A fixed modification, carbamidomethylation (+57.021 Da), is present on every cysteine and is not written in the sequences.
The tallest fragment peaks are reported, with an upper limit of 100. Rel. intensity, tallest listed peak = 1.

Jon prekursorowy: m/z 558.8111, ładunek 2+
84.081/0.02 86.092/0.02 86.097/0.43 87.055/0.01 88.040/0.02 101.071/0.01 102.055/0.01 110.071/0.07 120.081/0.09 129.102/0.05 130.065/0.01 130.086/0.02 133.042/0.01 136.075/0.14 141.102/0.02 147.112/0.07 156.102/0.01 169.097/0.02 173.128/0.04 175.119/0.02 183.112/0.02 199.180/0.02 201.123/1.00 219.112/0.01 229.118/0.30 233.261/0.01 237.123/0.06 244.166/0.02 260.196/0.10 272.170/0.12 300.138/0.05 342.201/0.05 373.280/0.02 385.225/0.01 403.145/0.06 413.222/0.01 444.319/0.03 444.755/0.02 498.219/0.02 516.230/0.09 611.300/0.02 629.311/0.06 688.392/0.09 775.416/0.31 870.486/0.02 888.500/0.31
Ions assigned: 147.112 (y1), 260.196 (y2), 373.280 (y3), 444.319 (y4), 688.392 (y6), 775.416 (y7), 888.500 (y8), 444.755 (y8 2+), 229.118 (b2), 342.201 (b3), 129.102 (y1-H2O), 130.086 (y1-NH3), 870.486 (y8-H2O), 88.040 (a1), 201.123 (a2), 403.145 (int SEDA), 84.081 (immonium K-NH3), 86.097 (immonium L/I), 102.055 (immonium E)
Plausible peptides:
1. DILSEDAILK (prob. 99%)
Modified residues: none
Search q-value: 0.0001
Precursor neutral mass: 1115.608 Da
Stretches of unproven order: D1-I2, E5-D6

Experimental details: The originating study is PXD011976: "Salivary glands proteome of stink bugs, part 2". The sample material stems from Nezara viridula. Experimental condition: material: salivary glands; sex and stage: mature female; extract: soluble protein extract, trypsin digest. The protease used was trypsin. Acquisition instrument: Q Exactive Plus.